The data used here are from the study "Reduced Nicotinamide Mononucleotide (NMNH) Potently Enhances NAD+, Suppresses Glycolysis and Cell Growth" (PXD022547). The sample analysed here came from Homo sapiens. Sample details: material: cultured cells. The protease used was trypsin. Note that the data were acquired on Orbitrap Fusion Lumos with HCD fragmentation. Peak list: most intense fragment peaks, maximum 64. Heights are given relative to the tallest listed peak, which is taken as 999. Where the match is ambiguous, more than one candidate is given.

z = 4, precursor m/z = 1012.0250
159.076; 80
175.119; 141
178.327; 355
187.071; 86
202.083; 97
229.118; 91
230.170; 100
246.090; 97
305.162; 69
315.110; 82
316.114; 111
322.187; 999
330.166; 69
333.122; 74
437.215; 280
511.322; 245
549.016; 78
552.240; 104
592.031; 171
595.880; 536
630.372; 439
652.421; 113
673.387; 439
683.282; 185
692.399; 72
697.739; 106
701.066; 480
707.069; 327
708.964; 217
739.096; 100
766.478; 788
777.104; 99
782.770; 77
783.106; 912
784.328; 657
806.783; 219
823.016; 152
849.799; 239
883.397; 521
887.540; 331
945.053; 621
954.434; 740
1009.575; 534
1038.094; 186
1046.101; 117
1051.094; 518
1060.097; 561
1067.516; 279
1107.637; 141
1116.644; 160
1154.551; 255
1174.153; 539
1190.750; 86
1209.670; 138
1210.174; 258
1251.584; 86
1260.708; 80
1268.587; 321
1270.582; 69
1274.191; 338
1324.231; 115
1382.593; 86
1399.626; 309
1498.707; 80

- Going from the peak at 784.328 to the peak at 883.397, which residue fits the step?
  Measured gap 99.069 versus residue mass 99.068: a match to valine (V).

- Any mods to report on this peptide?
  Yes. Mods: a TMT 6/10/11-plex tag on the N-terminus, a TMT 6/10/11-plex tag on K1 and a TMT 6/10/11-plex tag on K2.

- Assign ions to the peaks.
  159.076 → int(DA-CO)
175.119 → y1
187.071 → int(DA)
202.083 → int(NS)
229.118 → int(DL)
230.170 → cleaved tag
246.090 → int(MN)
305.162 → y2-NH3
315.110 → int(MNS-H2O)
316.114 → int(DAE)
322.187 → y2
330.166 → int(TID)
333.122 → int(MNS)
437.215 → y3
511.322 → b7+++
549.016 → b8+++
552.240 → y4
592.031 → b9+++
595.880 → b4++
630.372 → b10+++
652.421 → b5++
673.387 → b11+++
683.282 → y5
707.069 → b12+++
708.964 → b6++
766.478 → b7++
783.106 → b14+++
784.328 → y6
806.783 → b15+++
823.016 → b8++
849.799 → b16+++
883.397 → y7
887.540 → b9++
945.053 → b10++
954.434 → y8
1009.575 → b11++
1051.094 → b12-H2O++
1060.097 → b12++
1067.516 → y9
1107.637 → b13-H2O++
1116.644 → b13++
1154.551 → y10
1174.153 → b14++
1190.750 → b4
1209.670 → b15++
1210.174 → b15++ 13C
1268.587 → y11
1274.191 → b16++
1399.626 → y12
1498.707 → y13

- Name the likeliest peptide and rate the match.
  {"(+229.16)-K(+229.16)K(+229.16)MDLIDLEDETIDAEVMNSLAVTMDDFR": "99%"}